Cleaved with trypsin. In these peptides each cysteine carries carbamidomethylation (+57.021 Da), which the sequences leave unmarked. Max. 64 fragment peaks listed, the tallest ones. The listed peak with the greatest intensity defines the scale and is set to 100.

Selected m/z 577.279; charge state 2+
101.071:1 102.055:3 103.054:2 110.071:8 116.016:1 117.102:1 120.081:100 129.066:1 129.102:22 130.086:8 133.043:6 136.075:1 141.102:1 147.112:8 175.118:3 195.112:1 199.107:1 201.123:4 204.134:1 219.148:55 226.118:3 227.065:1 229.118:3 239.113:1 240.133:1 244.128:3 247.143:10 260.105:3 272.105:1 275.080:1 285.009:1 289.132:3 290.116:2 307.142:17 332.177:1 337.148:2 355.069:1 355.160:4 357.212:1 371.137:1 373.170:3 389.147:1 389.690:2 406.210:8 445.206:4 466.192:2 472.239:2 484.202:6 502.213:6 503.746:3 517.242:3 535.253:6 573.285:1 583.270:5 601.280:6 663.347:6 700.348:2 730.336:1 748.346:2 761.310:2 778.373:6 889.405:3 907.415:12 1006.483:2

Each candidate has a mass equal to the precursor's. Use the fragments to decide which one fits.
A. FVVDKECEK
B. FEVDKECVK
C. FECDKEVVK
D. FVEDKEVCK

D, namely FVEDKEVCK. How many b and y ions match? 5 for A, 10 for B, 3 for C and 13 for D.

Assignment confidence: 0.99
Marked peaks: 120.08 (immonium F) | 219.15 (a2) | 129.10 (y1-H2O) | 307.14 (y2) | 907.42 (y7) | 247.14 (b2) | 147.11 (y1) | 406.21 (y3) | 130.09 (y1-NH3) | 133.04 (immonium C(cam)) | 663.35 (y5) | 535.25 (y4) | 778.37 (y6) | 502.21 (internal EDKE) | 201.12 (internal VE-CO) | 445.21 (y7-H2O^2) | 355.16 (internal EDK-H2O) | 244.13 (internal DK) | 889.41 (y7-H2O) | 289.13 (y2-H2O) | 373.17 (internal EDK) | 102.06 (immonium E) | 229.12 (internal VE) | 503.75 (y8^2) | 260.11 (internal VC) | 517.24 (y4-H2O) | 748.35 (b6) | 472.24 (internal VEDK) | 1006.48 (y8) | 290.12 (y2-NH3) | 389.69 (y6^2) | 332.18 (y5^2) | 357.21 (internal KEV) | 730.34 (b6-H2O) | 389.15 (internal EVC) | 371.14 (internal EVC-H2O)